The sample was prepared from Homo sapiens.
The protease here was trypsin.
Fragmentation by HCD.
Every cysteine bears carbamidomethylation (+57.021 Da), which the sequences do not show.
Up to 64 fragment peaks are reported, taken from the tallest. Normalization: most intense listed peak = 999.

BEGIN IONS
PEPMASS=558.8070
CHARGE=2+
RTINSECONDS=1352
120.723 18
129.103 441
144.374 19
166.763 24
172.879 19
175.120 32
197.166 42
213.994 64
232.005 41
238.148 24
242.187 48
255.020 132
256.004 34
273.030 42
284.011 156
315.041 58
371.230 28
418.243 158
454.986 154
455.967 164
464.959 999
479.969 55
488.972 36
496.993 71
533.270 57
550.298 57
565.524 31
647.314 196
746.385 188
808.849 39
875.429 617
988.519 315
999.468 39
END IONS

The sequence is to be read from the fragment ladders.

The precursor appears at m/z 558.8070 with charge 2+; its neutral mass is 1115.599 Da.

y series from the C-terminal end, starting value H2O + H+ (19.018):
y1 175.120: +156.102 = R
y? 418.243: +243.123 = tentatively D + K, or R + S, order unknown
y? 533.270: +115.027 = maybe D
y? 647.314: +114.044 = N
y? 746.385: +99.071 = V
y? 875.429: +129.044 = E
y? 988.519: +113.090 = L/I
Delta mass, final y ion to intact peptide (MH+): 128.09 = K

b ladder, read from the N-terminal end, beginning with a proton (1.007):
b2 242.187: +241.180 = tentatively K + L/I, order unknown
b3 371.230: +129.043 = E

Reading, N- to C-terminus: KLEVN{115.027}{243.123}R (unresolved stretches are given as masses). I and L are not distinguished.

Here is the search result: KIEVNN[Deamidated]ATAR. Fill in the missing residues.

N[Deamidated] weighs 115.027, for the gap of 115.027.
ATA weighs 243.122, for the gap of 243.123.
The whole peptide comes to 1115.593 Da, against 1115.599 measured.

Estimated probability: 98%
Peak annotations:
175.120: y1
418.243: y4
533.270: y5
647.314: y6
746.385: y7
875.429: y8
988.519: y9
242.187: b2
371.230: b3
550.298: precursor-NH3 2+